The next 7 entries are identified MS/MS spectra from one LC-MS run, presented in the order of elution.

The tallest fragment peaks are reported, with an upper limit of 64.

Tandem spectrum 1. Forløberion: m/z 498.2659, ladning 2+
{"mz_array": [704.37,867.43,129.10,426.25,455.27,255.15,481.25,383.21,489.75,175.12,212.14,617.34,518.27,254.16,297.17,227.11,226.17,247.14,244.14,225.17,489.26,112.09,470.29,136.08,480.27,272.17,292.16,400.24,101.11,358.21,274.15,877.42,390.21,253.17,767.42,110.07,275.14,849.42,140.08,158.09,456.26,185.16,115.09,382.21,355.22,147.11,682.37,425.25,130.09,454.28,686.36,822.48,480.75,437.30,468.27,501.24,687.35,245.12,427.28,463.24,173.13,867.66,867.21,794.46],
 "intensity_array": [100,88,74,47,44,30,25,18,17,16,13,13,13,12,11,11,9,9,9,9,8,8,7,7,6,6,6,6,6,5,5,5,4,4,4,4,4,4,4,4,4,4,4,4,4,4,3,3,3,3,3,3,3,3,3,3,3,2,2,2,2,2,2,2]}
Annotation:
mz,ion
147.11,y1
617.34,y5
704.37,y6
867.43,y7
292.16,b2
849.42,b7
129.10,y1-H2O
130.09,y1-NH3
686.36,y6-H2O
274.15,b2-H2O
275.14,b2-NH3
101.11,a1
489.26,parent-H2O++
489.75,parent-NH3++
112.09,imm(R-NH3)
136.08,imm(Y)
Candidate: KYSAENRK
Assignment confidence: very high
Observed mass: 994.517 Da | Stretches of unproven order: A4-R7

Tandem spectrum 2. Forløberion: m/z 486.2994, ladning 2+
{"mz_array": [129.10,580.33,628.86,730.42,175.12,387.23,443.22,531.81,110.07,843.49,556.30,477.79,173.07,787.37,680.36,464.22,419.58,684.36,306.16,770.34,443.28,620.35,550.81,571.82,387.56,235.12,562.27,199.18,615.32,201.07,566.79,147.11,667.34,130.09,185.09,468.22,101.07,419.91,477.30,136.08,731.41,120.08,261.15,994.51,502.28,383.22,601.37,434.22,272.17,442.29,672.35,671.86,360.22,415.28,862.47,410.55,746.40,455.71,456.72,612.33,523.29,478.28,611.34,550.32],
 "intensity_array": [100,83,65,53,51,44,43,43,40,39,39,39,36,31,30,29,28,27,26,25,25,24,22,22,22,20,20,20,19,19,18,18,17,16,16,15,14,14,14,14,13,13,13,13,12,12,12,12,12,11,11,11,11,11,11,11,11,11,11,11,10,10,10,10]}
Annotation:
mz,ion
147.11,y1
261.15,y3
360.22,y4
601.37,y6
730.42,y7
843.49,y8
129.10,y1-H2O
130.09,y1-NH3
477.30,parent-H2O++
477.79,parent-NH3++
101.07,imm(Q)
Candidate: KLELQVGGK
Assignment confidence: high
Organism: Akkermansia muciniphila | Observed mass: 970.584 Da | Stretches of unproven order: L4-Q5

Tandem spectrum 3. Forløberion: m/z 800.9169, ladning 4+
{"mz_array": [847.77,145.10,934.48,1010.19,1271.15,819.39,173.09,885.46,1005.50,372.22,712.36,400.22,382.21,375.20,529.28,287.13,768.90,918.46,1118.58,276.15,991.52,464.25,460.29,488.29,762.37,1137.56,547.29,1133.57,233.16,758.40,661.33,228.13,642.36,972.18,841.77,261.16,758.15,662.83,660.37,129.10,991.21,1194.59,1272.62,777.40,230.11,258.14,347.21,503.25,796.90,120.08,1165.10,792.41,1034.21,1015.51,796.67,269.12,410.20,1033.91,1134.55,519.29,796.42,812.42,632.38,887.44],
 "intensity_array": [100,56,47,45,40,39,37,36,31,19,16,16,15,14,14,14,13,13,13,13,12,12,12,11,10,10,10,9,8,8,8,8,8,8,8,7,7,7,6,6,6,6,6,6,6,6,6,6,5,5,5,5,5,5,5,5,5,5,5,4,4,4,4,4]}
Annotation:
mz,ion
276.15,y2
661.33,y6
762.37,y7
819.39,y8
410.20,y8++
918.46,y9
1005.50,y10
503.25,y10++
1118.58,y11
1165.10,y22++
1271.15,y24++
847.77,y24+++
934.48,y26+++
972.18,y27+++
1010.19,y29+++
173.09,b2
230.11,b3
287.13,b4
400.22,b5
547.29,b6
660.37,b7
885.46,b27+++
129.10,y1-H2O
258.14,y2-H2O
269.12,b4-H2O
382.21,b5-H2O
529.28,b6-H2O
642.36,b7-H2O
145.10,a2
372.22,a5
519.29,a6
632.38,a7
796.42,parent-H2O++++
228.13,int GGL
233.16,int LF-CO
261.16,int LF
375.20,int GGLF
120.08,imm(F)
796.67,parent-H2O++++ isotope
Candidate: TAGGLFLPDTAKEKPQEAEVISVGTGGRDEK
Assignment confidence: very high
Organism: Akkermansia muciniphila | Observed mass: 3199.638 Da | Stretches of unproven order: T1-A2, P8-D9, T10-V20, R28-D29, E30-K31

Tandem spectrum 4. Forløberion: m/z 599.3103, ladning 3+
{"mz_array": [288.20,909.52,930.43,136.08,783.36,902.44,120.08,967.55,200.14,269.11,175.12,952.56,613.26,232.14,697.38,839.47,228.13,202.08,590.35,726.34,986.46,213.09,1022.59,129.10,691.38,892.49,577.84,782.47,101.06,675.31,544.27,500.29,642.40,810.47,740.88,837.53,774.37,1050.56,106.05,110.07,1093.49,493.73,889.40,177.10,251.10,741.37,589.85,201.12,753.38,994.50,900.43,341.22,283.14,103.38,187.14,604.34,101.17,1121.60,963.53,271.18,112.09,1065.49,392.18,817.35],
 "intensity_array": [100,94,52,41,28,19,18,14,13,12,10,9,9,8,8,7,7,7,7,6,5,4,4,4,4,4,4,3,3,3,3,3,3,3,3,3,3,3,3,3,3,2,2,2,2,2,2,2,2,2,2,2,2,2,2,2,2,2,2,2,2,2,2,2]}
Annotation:
mz,ion
175.12,y1
544.27,y4
675.31,y5
774.37,y6
889.40,y7
986.46,y8
493.73,y8++
697.38,b6
810.47,b7
1121.60,b10
782.47,a7
110.07,imm(H)
112.09,imm(R-NH3)
Candidate: VVRPMNIPDVMTMHR
Assignment confidence: high
Organism: Akkermansia muciniphila | Observed mass: 1794.909 Da | Stretches of unproven order: V1-N6, T12-H14
Apparently also in the isolation window: DREPDIGFYS (2+), giving y1 106.05, y2 269.11, b5 613.26, b6 726.34, b7 783.36, b8 930.43, b9 1093.49

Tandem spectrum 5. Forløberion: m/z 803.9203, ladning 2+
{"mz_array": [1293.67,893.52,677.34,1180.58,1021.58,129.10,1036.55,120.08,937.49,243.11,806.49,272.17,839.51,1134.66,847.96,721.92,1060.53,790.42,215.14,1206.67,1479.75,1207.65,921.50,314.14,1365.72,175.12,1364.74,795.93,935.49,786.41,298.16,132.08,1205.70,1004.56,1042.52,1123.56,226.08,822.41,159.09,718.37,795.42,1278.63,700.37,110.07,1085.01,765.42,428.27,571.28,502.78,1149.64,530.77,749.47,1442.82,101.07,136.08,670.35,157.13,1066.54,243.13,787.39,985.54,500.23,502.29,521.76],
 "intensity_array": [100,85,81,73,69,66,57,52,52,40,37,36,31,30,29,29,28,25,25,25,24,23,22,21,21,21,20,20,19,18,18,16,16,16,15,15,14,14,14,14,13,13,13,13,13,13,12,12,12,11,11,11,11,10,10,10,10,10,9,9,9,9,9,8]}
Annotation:
mz,ion
175.12,y1
677.34,y6
790.42,y7
937.49,y8
1036.55,y9
1149.64,y10
1206.67,y11
1293.67,y12
1364.74,y13
243.11,b2
314.14,b3
571.28,b6
670.35,b7
226.08,b2-NH3
795.42,parent-NH3++
101.07,imm(Q)
120.08,imm(F)
136.08,imm(Y)
Candidate: NQASGIVFLPGYQGR
Assignment confidence: very high
Organism: Akkermansia muciniphila | Observed mass: 1605.826 Da | Stretches of unproven order: N1-Q2, P10-G14
Apparently also in the isolation window: ELAEKFPSSAFALQSGGYLLRK (3+), giving b2 243.13, b6 718.37, y8 893.52, y9 1021.58, b10 1060.53, y10 1134.66, y11 1205.70, b12 1278.63

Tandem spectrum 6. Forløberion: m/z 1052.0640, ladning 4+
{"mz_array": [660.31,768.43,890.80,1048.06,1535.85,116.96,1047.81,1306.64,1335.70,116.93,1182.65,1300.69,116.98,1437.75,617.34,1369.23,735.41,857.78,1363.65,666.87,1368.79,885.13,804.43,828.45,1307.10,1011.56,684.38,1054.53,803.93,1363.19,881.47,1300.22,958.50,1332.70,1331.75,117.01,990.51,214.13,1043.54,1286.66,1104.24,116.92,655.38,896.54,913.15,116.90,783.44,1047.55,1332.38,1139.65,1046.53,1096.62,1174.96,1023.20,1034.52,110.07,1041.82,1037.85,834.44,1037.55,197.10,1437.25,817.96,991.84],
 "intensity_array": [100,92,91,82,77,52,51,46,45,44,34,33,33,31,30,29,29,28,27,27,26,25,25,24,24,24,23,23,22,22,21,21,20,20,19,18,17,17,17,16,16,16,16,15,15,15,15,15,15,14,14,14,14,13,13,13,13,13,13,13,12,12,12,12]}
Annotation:
mz,ion
684.38,y6
783.44,y7
896.54,y8
1011.56,y9
1139.65,y10
655.38,y12++
1535.85,y14
768.43,y14++
817.96,y15++
1437.25,y26++
958.50,y26+++
1182.65,y32+++
214.13,b2
660.31,b6
1096.62,b10
617.34,b11++
666.87,b12++
735.41,b13++
803.93,b14++
1054.53,b19++
857.78,b23+++
1335.70,b24++
890.80,b24+++
197.10,b2-NH3
1047.81,parent-NH3++++
110.07,imm(H)
804.43,b14++ isotope
1048.06,parent-NH3++++ isotope
1437.75,y26++ isotope
Candidate: GRPSFDPLIIHVHHGSEVEKYTAVPEGLKDLVHTLASR
Assignment confidence: high
Organism: Akkermansia muciniphila | Observed mass: 4204.227 Da | Stretches of unproven order: G1-R2, P3-D6, P7-I10, G15-E19, K20-A23, P25-E26, G27-L28, H33-R38

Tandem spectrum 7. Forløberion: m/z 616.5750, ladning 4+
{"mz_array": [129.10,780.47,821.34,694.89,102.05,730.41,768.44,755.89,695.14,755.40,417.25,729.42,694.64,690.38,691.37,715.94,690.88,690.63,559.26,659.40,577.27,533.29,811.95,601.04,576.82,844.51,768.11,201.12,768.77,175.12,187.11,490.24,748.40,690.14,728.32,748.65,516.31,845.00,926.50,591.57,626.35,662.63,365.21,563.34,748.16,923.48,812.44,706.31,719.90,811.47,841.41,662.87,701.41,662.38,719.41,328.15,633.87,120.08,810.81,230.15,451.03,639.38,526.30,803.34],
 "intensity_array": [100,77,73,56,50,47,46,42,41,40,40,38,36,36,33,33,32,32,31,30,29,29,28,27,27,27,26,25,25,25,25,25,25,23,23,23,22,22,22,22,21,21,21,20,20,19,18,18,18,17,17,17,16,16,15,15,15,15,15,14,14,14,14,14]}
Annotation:
mz,ion
175.12,y1
533.29,y4
729.42,y6
365.21,y6++
923.48,y8
526.30,y9++
576.82,y10++
626.35,y11++
690.88,y12++
755.40,y13++
811.95,y14++
328.15,b3
728.32,b6
841.41,b7
102.05,imm(E)
691.37,y12++ isotope
755.89,y13++ isotope
Candidate: TPEVWDILEEVTKGHPVMLNR
Assignment confidence: very high
Organism: Akkermansia muciniphila | Observed mass: 2462.271 Da | Stretches of unproven order: T1-E3, V4-D6, G14-H15, P16-V17, M18-N20

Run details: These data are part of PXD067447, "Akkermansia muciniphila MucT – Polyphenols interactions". Sampled organism(s): Akkermansia muciniphila ATCC BAA-835. Sample conditions: strain: MucT (ATCC BAA-835); material: cells; medium: basal medium; treatment: vehicle control; time: 21 h. The digesting enzyme was trypsin. The mass spectrometer used was Orbitrap Exploris 480, with HCD as the fragmentation method.